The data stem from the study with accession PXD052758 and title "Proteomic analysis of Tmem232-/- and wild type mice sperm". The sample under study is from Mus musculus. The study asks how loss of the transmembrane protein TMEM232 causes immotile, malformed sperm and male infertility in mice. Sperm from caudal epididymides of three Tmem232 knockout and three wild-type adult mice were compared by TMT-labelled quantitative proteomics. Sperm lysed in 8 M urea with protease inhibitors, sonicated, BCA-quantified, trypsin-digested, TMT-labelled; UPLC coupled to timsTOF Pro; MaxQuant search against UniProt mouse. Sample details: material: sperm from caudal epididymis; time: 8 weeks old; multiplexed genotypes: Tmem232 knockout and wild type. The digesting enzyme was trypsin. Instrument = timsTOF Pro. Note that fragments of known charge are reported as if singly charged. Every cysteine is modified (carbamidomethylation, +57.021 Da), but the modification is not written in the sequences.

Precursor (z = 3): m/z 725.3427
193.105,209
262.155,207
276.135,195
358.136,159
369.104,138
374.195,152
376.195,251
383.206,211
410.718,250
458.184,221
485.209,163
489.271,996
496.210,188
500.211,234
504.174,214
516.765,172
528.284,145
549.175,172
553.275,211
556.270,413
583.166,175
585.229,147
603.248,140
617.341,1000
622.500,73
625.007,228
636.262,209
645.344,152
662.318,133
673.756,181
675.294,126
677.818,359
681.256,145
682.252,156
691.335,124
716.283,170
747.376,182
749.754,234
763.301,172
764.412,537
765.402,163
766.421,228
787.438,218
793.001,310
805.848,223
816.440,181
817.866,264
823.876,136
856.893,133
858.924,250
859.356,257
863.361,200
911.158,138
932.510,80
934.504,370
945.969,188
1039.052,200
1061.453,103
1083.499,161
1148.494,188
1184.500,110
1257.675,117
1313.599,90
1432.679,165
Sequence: VNENVDGSFDYGIFQINSR 0.90
Modified residues: none | Molecular formula: C95H140N26O33 | Theoretical neutral mass: 2173.0076 Da | Precursor mass error: -0.6 ppm | Share of listed intensity explained: 30% | Bond coverage: 7 of 18 | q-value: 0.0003 | Protein: Lysozyme-like protein 6 (Lyzl6, Q9DA11) | Species: Mus musculus | Observed mass: 2173.006 Da | Residues whose order the peaks leave open: V1-V5, D6-Y11, G12-I13, S18-R19
Fragment matches:
193.105,209 "?"
262.155,207 "y2"
276.135,195 "?"
358.136,159 "int. NEN"
369.104,138 "?"
374.195,152 "y6-NH3^2"
376.195,251 "y3"
383.206,211 "?"
410.718,250 "?"
458.184,221 "?"
485.209,163 "?"
489.271,996 "y4"
496.210,188 "?"
500.211,234 "?"
504.174,214 "?"
516.765,172 "?"
528.284,145 "?"
549.175,172 "?"
553.275,211 "?"
556.270,413 "b5"
583.166,175 "?"
585.229,147 "?"
603.248,140 "?"
617.341,1000 "y5"
622.500,73 "?"
625.007,228 "?"
636.262,209 "?"
645.344,152 "?"
662.318,133 "?"
673.756,181 "?"
675.294,126 "?"
677.818,359 "?"
681.256,145 "?"
682.252,156 "?"
691.335,124 "?"
716.283,170 "?"
747.376,182 "y6-NH3"
749.754,234 "?"
763.301,172 "?"
764.412,537 "y6"
765.402,163 "?"
766.421,228 "?"
787.438,218 "?"
793.001,310 "?"
805.848,223 "?"
816.440,181 "?"
817.866,264 "?"
823.876,136 "?"
856.893,133 "?"
858.924,250 "?"
859.356,257 "?"
863.361,200 "?"
911.158,138 "?"
932.510,80 "?"
934.504,370 "y8"
945.969,188 "?"
1039.052,200 "?"
1061.453,103 "?"
1083.499,161 "?"
1148.494,188 "?"
1184.500,110 "?"
1257.675,117 "?"
1313.599,90 "?"
1432.679,165 "?"